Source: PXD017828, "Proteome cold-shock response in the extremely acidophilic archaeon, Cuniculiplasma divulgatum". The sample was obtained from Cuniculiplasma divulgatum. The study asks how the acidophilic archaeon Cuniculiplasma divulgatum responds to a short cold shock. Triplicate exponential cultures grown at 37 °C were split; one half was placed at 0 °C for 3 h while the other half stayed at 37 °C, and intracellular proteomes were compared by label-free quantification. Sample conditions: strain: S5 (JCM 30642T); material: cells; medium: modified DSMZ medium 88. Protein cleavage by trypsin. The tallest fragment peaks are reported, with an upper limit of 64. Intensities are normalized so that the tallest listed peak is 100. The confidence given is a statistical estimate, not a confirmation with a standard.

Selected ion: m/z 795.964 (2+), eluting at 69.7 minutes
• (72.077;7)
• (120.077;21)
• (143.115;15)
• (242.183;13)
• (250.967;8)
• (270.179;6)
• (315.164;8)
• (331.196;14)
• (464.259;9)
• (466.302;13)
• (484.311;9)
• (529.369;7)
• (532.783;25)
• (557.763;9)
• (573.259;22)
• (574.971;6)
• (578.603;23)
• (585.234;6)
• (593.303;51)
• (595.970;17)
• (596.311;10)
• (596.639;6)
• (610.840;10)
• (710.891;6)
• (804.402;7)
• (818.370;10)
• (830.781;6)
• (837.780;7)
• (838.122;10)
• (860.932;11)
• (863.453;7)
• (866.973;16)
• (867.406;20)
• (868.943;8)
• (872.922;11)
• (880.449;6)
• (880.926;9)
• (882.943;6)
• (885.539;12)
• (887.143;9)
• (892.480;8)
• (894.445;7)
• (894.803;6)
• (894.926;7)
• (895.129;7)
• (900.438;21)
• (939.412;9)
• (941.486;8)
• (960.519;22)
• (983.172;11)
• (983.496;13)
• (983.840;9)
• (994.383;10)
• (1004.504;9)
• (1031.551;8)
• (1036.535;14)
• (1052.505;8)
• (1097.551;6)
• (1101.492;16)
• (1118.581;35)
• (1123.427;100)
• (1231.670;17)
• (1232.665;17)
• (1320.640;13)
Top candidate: HVLNELQDLGLLVK
Confidence: 0.90
Not ruled out: none
Modifications: none
Elemental formula: C72H123N19O21
Theoretical neutral mass: 1589.9141 Da
Share of listed intensity explained: 11%
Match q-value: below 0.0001
Protein: 30S ribosomal protein S19e (CPM_1896, A0A1N5WU47)
Protein's organism: Cuniculiplasma divulgatum
Measured neutral mass: 1589.913 Da
Annotated peaks: 464.259 b4; 529.369 y5; 593.303 b5; 885.539 y8; 1232.665 b11